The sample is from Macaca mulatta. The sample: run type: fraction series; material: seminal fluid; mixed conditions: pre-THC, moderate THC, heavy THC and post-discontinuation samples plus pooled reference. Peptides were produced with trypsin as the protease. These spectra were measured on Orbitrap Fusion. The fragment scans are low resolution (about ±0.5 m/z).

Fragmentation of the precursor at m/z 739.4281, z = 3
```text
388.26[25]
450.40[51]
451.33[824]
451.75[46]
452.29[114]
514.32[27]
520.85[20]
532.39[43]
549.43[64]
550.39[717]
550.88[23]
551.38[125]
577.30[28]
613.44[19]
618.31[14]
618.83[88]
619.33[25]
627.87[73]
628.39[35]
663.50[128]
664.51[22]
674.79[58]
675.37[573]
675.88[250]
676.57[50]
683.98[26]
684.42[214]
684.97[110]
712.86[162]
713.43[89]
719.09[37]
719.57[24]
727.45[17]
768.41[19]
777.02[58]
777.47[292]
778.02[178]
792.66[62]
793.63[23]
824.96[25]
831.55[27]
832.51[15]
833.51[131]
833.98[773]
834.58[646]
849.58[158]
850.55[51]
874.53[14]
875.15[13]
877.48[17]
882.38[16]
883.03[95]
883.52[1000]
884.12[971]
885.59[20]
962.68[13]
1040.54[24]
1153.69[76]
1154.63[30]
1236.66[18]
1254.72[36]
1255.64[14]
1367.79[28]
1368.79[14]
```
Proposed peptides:
  [TMTpro]-EAGISDYLTIGELVK[TMTpro], almost certain, 99%
Modified residues: a TMTpro tag on the N-terminus and a TMTpro tag on K15 | Chemical formula: C88[13C]14H168N18[15N]4O31 | Calculated monoisotopic mass: 2215.2597 Da | Precursor error: +1.3 ppm | Matched intensity: 63% | Precursor neutral mass: 2215.262 Da | Order taken from the database: E1-D6
Peak assignments:
y1: 451.33
y2: 550.39
b8^2: 577.30
b9-18^2: 618.83
b9^2: 627.87
y3: 663.50
y3 13C: 664.51
b4 or b10-18^2: 675.37
b10^2: 684.42
b11^2: 712.86
y10-18^2: 719.09
b12^2: 777.47
y4: 792.66
y4 13C: 793.63
b13-18^2: 824.96
y5-18: 831.55
y5-18 13C: 832.51
b13^2: 833.98
y5: 849.58
y5 13C: 850.55
b6: 877.48
y14-18^2: 883.03
b14^2: 883.52
y6: 962.68
b7: 1040.54
b8: 1153.69
b8 13C: 1154.63
b9: 1254.72
b9 13C: 1255.64
b10: 1367.79
b10 13C: 1368.79